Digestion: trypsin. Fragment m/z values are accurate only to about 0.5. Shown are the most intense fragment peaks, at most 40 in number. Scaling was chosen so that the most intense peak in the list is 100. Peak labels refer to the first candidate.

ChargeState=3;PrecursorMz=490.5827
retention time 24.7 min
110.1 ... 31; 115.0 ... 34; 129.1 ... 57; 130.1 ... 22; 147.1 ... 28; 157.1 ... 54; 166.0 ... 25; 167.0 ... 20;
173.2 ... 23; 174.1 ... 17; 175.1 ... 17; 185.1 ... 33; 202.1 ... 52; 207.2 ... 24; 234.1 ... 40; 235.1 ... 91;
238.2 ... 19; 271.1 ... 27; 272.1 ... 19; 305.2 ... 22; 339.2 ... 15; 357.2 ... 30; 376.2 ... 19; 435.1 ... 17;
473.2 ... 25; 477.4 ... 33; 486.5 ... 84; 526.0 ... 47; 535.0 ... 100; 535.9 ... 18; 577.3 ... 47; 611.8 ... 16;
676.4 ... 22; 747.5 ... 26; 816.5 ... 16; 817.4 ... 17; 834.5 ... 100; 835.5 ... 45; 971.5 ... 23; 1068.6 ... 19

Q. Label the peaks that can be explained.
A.
110.1  imm. H
129.1  y1-18
147.1  y1
185.1  b2-17
202.1  b2
234.1  y2
271.1  b3-18
305.2  y3
357.2  y11^3
376.2  y4
473.2  y5-17
486.5  y10^2
535.0  y11^2
577.3  y6
676.4  y7
747.5  y8
816.5  y9-18
817.4  y9-17
834.5  y9
835.5  y9+i
971.5  y10
1068.6  y11

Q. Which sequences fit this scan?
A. SNSLPHSAVSNAASK 99%

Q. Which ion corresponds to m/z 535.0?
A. You are looking at y11^2 at m/z 535.0, which corresponds to the last 11 residues (PHSAVSNAASK), charge 2+.

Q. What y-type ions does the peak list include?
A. y1, y2, y3, y4, y6, y7, y8, y9, y10 and y11.

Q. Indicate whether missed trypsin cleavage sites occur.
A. No.